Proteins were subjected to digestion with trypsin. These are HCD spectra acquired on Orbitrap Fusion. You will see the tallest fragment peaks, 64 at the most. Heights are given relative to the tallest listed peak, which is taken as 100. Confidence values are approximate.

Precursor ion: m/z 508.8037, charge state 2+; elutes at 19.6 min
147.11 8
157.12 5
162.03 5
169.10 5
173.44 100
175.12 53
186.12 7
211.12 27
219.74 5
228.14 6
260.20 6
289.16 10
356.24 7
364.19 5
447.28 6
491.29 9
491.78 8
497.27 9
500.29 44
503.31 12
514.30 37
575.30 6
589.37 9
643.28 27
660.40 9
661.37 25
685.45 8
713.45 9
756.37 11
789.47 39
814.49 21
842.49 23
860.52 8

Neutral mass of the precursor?
That works out to 1015.593 Da: (m/z − 1.00728) × 2.

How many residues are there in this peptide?
It has 8 residues.

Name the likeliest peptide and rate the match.
ARKFPLER (confident, 99%)

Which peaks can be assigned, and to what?
y1 (175.12), y4 (514.30), y5 (661.37), y6 (789.47), b2 (228.14), b3 (356.24), b4 (503.31), b6 (713.45), b7 (842.49), y4-NH3 (497.27), b2-NH3 (211.12), a7 (814.49), precursor-NH3^2+ (500.29)

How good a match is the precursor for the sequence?
Theory gives m/z 508.8036; the error is then +0.1 ppm.

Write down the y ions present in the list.
y1, y4, y5 and y6.